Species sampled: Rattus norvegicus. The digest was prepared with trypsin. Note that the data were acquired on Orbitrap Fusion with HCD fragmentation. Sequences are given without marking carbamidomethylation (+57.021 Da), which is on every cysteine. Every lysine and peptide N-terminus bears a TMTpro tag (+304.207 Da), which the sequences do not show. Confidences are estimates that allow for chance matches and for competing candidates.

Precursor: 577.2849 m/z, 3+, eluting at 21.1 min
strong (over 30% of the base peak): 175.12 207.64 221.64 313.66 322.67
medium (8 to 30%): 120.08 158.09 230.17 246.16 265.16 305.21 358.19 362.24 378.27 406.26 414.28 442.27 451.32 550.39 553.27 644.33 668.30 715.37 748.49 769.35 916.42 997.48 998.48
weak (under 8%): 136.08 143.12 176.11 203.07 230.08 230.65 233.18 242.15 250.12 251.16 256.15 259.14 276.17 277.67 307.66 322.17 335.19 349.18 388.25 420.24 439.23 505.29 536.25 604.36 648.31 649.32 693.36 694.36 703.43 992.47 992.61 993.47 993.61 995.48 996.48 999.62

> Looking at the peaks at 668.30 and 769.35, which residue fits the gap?
The residue matching the gap of 101.05 is threonine (T), residue mass 101.05.

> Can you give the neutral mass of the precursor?
1728.833 Da, i.e. (m/z − 1.00728) × 3.

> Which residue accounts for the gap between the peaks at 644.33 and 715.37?
It works out to 71.04, which fits alanine (A) (residue mass 71.04).

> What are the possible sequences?
  HSDAVFTDNYTR [very high, 99%]

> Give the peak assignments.
322.67 → b3(2+)
175.12 → y1
313.66 → b3-H2O(2+)
221.64 → b1(2+)
553.27 → y4
120.08 → imm F
358.19 → b4(2+)
442.27 → b1
305.21 → cleaved tag
644.33 → b3
158.09 → y1-NH3
769.35 → y6
916.42 → y7
265.16 → b2(2+)
414.28 → a1
715.37 → b4
668.30 → y5
998.48 → y8-H2O M+1
997.48 → y8-H2O
259.14 → y2-NH3
536.25 → y4-NH3
256.15 → b2-H2O(2+)
203.07 → int(SD)
136.08 → imm Y
439.23 → y3
276.17 → y2
349.18 → b4-H2O(2+)
230.08 → int(DN)

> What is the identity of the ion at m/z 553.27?
At m/z 553.27: y4, corresponding to the last 4 residues (NYTR), charge 1+.

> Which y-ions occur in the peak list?
y1, y2, y3, y4, y5, y6 and y7.

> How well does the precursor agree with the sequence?
The calculated m/z equals 577.2870; accordingly, the error equals -3.7 ppm.

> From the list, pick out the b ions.
b1, b2, b3 and b4.